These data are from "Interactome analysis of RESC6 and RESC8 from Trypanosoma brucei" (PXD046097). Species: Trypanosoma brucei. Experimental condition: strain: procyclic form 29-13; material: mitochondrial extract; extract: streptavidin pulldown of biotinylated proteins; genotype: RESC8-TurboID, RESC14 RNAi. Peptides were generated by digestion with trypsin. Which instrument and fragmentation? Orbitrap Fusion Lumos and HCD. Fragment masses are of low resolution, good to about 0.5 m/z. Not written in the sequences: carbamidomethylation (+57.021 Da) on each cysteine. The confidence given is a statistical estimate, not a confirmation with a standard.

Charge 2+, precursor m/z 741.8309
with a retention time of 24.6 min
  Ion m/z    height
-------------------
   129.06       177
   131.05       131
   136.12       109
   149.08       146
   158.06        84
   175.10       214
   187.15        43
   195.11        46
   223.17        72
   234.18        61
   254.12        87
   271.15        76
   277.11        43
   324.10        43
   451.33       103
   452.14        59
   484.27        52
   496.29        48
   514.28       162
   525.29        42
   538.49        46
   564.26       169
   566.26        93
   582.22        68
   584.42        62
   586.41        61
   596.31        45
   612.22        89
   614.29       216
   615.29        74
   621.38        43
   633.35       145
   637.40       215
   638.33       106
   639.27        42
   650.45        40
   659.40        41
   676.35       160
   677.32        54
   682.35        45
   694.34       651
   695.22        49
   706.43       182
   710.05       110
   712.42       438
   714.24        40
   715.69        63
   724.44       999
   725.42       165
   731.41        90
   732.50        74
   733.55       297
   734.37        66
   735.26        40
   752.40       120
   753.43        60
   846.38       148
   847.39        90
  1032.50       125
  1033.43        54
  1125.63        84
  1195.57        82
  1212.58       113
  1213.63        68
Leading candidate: NRSEEDDGEYIR (confidence 99%)
Molecular formula: C59H91N19O26
Theoretical neutral mass: 1481.6383 Da
Share of listed intensity explained: 25%
Taxon: Trypanosoma brucei
Residues whose order the peaks leave open: N1-R2, E4-D6, G8-E9, Y10-I11
Peaks accounted for:
  136.12 immonium Y
  158.06 y1-NH3
  175.10 y1
  254.12 b2-NH3
  451.33 y3
  637.40 y5
  638.33 y5 iso1
  714.24 b6-NH3
  731.41 b6
  752.40 y6
  753.43 y6 iso1
  846.38 b7
  847.39 b7 iso1
  1032.50 b9
  1033.43 b9 iso1
  1125.63 y9
  1195.57 b10 or y10-NH3
  1212.58 y10
  1213.63 y10 iso1